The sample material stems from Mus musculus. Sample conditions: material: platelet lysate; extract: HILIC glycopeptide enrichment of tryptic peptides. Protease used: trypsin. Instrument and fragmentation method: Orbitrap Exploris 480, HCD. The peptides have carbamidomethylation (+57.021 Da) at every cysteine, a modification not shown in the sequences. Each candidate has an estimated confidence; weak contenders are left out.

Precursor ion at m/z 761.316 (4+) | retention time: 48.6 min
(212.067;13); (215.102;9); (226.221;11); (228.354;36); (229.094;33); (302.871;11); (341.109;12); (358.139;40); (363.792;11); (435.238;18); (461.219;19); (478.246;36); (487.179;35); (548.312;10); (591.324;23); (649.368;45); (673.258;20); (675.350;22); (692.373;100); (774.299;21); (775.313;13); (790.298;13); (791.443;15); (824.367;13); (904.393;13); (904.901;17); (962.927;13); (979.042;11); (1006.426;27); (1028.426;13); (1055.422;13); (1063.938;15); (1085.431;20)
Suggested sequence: NNEEWTVDSCTECHCQNSVTICK[+43.0058]K [40%]
Fragment matches: b2-NH3 at 212.07 | int. VD at 215.10 | b2 at 229.09 | b3-NH3 at 341.11 | b3 at 358.14 | y3-NH3 at 461.22 | y3 at 478.25 | b4 at 487.18 | y4 at 591.32 | b5 at 673.26 | y5-NH3 at 675.35 | y5 at 692.37 | b6 at 774.30 | y6 at 791.44 | y14++ at 904.39 | y14++ M+1 at 904.90 | y17++ at 1085.43